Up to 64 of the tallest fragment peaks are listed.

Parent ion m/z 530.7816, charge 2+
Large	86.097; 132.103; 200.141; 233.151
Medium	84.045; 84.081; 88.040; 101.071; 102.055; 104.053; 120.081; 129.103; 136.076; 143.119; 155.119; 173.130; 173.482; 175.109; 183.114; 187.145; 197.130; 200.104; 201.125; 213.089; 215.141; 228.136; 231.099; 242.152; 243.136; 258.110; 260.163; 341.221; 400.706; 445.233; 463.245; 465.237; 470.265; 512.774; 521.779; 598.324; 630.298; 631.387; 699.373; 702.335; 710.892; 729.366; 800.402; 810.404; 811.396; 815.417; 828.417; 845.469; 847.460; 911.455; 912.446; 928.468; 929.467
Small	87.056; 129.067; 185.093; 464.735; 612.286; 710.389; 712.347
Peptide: NLLEQTETL
Match confidence: 99%
Mods: none | Precursor mass error: +3.6 ppm | Cleavages seen: 7 of 8 | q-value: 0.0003 | Taxon: Homo sapiens
Fragment annotation:
84.05  imm. E-18
86.10  imm. L/I
87.06  a1
101.07  imm. Q
102.06  imm. E
132.10  y1
200.14  a2
213.09  internal TE-18
215.14  y2-18
228.14  b2
231.10  internal TE
233.15  y2
243.14  internal LE
258.11  internal EQ
341.22  b3
445.23  y4-18
463.25  y4
470.27  b4
521.78  precursor-18^2+
598.32  b5
699.37  b6
702.34  y6-18
810.40  b7-18
811.40  b7-17
815.42  y7-18
828.42  b7
911.46  b8-18
912.45  b8-17
929.47  b8
Further peaks fit a co-eluting peptide: QLMEQVAQL, charge 2, m/z 530.28; its peaks: b2 242.15, y2 260.16, b5 630.30, b6 729.37, b7 800.40, b8 928.47

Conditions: Sample: Homo sapiens. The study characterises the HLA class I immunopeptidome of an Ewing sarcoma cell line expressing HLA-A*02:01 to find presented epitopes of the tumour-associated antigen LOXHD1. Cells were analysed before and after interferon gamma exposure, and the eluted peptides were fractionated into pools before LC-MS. Sample details: run type: fraction series; strain: SK-N-MC expressing HLA-A*02:01; material: cells; health: Ewing sarcoma; treatment: interferon gamma; dose: 100 IU/mL; time: 24 h; extract: HLA class I peptides (bb7.2 immunoprecipitation); fraction: 2. The analysis was done without digesting the sample with a protease. The mass spectrometer used was Orbitrap Fusion, with HCD as the fragmentation method.